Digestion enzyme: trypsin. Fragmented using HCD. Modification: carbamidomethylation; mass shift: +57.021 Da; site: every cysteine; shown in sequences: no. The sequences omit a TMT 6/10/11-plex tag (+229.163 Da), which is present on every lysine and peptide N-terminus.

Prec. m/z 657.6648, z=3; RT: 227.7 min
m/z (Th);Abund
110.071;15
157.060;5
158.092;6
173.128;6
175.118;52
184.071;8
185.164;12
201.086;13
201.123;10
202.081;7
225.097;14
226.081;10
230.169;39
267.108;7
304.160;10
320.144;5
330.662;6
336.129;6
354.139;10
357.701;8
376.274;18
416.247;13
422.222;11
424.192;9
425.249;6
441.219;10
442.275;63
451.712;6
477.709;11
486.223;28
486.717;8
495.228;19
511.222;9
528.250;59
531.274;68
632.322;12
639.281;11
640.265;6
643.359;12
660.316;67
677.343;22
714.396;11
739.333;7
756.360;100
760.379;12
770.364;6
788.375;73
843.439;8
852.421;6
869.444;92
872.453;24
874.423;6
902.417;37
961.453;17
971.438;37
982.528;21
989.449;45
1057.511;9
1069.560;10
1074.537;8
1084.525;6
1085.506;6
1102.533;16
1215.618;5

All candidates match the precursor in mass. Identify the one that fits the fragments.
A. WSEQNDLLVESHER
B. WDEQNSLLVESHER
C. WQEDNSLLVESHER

B: WDEQNSLLVESHER.

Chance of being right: 99%
Assignments: 175.118 [y1] | 304.160 [y2] | 441.219 [y3] | 528.250 [y4] | 756.360 [y6] | 869.444 [y7] | 982.528 [y8] | 1069.560 [y9] | 416.247 [b1] | 531.274 [b2] | 660.316 [b3] | 788.375 [b4] | 902.417 [b5] | 989.449 [b6] | 1102.533 [b7] | 1215.618 [b8] | 158.092 [y1-NH3] | 424.192 [y3-NH3] | 511.222 [y4-NH3] | 639.281 [y5-H2O] | 640.265 [y5-NH3] | 320.144 [y5-H2O²⁺] | 739.333 [y6-NH3] | 852.421 [y7-NH3] | 770.364 [b4-H2O] | 971.438 [b6-H2O] | 1084.525 [b7-H2O] | 1085.506 [b7-NH3] | 632.322 [a3] | 760.379 [a4] | 874.423 [a5] | 961.453 [a6] | 1074.537 [a7] | 173.128 [SL-CO internal] | 184.071 [NS-H2O internal] | 201.123 [SL internal] | 202.081 [NS internal] | 225.097 [SH internal] | 267.108 [HE internal] | 336.129 [ESH-H2O internal] | 354.139 [ESH internal] | 110.071 [imm H] | 230.169 [intact tag]